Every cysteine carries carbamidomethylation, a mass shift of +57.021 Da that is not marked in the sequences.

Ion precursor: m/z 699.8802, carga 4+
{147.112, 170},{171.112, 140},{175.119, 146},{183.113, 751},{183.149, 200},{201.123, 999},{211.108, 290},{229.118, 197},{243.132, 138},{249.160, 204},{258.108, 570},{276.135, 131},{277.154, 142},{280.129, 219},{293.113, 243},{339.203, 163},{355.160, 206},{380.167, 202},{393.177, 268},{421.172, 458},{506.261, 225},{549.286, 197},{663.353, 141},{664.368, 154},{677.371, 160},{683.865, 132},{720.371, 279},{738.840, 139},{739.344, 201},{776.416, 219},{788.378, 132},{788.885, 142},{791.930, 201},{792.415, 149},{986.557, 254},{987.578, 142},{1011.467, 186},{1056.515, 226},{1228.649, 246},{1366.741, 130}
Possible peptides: {"EVSGIGLVHAGANLIHGGQPLQVTETAK": "60%", "anything else": "40%"}
Annotated peaks:
m/z 201.12: a2
m/z 211.11: b2-H2O
m/z 986.56: y9
m/z 1228.65: y12
m/z 776.42: y7
m/z 355.16: b4-H2O
m/z 380.17: internal HGGQ
m/z 229.12: b2
m/z 549.29: y5
m/z 147.11: y1
m/z 339.20: internal QPL

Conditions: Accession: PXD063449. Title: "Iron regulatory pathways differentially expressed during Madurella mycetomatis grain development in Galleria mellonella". Sample origin: Madurella mycetomatis. Recorded for this sample: strain: MM55; material: mycelia; treatment: iron limitation; time: 7 days; medium: iron-deplete yeast nitrogen base with glucose and glutamine, pH 6.5; extract: SDS lysate, FASP tryptic digest. For digestion, trypsin was used. Data were collected with HCD fragmentation on Q Exactive.